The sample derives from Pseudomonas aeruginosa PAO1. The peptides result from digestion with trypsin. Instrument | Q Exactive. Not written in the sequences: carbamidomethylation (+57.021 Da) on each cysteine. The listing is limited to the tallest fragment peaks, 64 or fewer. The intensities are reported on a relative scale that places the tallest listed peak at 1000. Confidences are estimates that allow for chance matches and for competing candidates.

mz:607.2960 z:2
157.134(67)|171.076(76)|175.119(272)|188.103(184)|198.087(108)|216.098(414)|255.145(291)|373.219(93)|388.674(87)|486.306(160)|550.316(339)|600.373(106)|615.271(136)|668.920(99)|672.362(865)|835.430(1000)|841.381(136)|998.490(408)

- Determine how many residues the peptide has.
  10 residues in total.

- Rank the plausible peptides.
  {"NTYYGEITPR": "near certain, 99%"}

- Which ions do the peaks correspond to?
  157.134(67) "?"|171.076(76) "?"|175.119(272) "y1"|188.103(184) "a2"|198.087(108) "b2-H2O"|216.098(414) "b2"|255.145(291) "y2-NH3"|373.219(93) "y3"|388.674(87) "?"|486.306(160) "y4"|550.316(339) "?"|600.373(106) "?"|615.271(136) "?"|668.920(99) "?"|672.362(865) "y6"|835.430(1000) "y7"|841.381(136) "b7"|998.490(408) "y8"

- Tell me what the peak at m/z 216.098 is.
  The peak at m/z 216.098 is assigned to b2, which represents the first 2 residues (NT), charge 1+.

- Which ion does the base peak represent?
  The ion y7 accounts for m/z 835.430: the last 7 residues (YGEITPR), charge 1+.

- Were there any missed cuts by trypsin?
  No missed sites.